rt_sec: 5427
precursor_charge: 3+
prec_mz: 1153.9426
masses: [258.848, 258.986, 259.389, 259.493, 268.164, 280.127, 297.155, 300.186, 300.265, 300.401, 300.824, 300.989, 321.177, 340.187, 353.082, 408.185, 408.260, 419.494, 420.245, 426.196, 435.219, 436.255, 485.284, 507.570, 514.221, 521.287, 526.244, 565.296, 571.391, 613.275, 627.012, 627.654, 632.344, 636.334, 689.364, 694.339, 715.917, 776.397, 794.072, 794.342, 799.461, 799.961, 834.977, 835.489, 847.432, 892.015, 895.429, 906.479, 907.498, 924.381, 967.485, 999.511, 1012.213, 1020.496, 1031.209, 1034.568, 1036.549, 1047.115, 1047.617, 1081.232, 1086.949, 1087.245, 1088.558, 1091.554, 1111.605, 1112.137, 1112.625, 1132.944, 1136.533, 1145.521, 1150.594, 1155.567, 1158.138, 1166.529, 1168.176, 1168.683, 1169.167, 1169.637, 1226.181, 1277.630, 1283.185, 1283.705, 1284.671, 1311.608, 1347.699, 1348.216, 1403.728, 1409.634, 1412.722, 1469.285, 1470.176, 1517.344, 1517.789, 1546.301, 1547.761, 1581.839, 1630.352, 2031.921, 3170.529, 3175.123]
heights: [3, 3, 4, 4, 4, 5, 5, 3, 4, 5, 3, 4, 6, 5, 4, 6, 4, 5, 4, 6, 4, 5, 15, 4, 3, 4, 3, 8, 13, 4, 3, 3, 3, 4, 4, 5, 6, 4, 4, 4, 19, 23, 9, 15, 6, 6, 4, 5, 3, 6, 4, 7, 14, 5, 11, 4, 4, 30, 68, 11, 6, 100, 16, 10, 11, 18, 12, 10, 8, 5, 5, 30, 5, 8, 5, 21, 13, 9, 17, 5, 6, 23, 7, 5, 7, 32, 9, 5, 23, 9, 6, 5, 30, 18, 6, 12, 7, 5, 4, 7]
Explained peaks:
m/z 571.391: y5
m/z 715.917: y13++
m/z 799.961: y15++
m/z 835.489: y16++
m/z 892.015: y17++
m/z 1047.617: y20++
m/z 1112.137: y21++
m/z 1168.683: y22++
m/z 1226.181: y23++
m/z 1283.705: y24++
m/z 1348.216: y25++
m/z 1412.722: y26++
m/z 1469.285: y27++
m/z 1517.789: y28++
m/z 1546.301: y29++
m/z 1581.839: y30++
m/z 1630.352: y31++
m/z 1087.245: y31+++
m/z 426.196: b5
m/z 636.334: b7
m/z 1403.728: y26-H2O++
m/z 280.127: b3-H2O
m/z 408.185: b5-H2O
m/z 268.164: internal GPL
m/z 297.155: internal APAG
m/z 340.187: internal PLE
m/z 436.255: internal PAGPL
m/z 565.296: internal PAGPLE
Candidates, best first:
  EAPAGPLEEDDLEPLTLAPAPAPRPPQ[+0.9840]DLIGLR | 0.80

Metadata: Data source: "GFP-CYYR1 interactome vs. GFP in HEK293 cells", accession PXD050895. This sample is of Homo sapiens origin. Recorded for this sample: strain: HEK293; material: cell lysate; extract: GFP-Trap affinity pull-down. Enzymatic digestion was performed using trypsin. Note that the data were acquired on Q Exactive HF-X with HCD fragmentation.